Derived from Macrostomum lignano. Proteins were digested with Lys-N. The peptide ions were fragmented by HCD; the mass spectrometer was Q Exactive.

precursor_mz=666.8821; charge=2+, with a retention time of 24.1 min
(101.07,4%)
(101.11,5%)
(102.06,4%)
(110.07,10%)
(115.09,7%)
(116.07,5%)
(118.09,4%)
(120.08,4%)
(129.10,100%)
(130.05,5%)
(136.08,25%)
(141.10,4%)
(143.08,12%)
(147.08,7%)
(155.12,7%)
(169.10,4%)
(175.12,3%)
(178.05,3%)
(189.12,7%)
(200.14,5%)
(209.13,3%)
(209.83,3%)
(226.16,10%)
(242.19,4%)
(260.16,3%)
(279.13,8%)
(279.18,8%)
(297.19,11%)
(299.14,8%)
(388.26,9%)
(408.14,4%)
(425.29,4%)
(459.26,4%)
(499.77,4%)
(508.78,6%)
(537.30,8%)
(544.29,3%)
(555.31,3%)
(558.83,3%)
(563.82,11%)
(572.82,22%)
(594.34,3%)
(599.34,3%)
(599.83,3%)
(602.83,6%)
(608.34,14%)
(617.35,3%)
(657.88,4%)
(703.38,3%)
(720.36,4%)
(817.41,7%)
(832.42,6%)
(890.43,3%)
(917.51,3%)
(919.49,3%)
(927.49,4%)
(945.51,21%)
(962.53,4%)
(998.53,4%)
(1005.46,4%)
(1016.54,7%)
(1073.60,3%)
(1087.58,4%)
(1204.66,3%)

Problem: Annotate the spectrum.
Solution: 118.09 y1+ +V; 189.12 y2+ +A; 260.16 y3+ +A; 388.26 y4+ +K; 1204.66 y11+; 602.83 y11++; 226.16 b2+ +KP; 297.19 b3+ +A; 425.29 b4+ +K; 703.38 b6+ +YD; 832.42 b7+ +E; 945.51 b8+ +I; 1073.60 b9+ +K; 537.30 b9++; 572.82 b10++ +A; 608.34 b11++ +A; 209.13 b2-NH3+; 279.18 b3-H2O+; 927.49 b8-H2O+; 563.82 b10-H2O++; 599.34 b11-H2O++; 599.83 b11-NH3++; 101.11 a1+; 917.51 a8+; 657.88 precursor-H2O++; 115.09 internal-AA-CO; 141.10 internal-PA-CO; 143.08 internal-AA; 169.10 internal-PA; 200.14 internal-AK; 242.19 internal-IK; 408.14 internal-YDE; 102.06 immonium E; 136.08 immonium Y

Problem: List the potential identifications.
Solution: KPAKYDEIKAAV
Match probability: 99%

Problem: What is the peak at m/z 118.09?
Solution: mz=118.09; ion=y1+; description=the last residue (V), charge 1+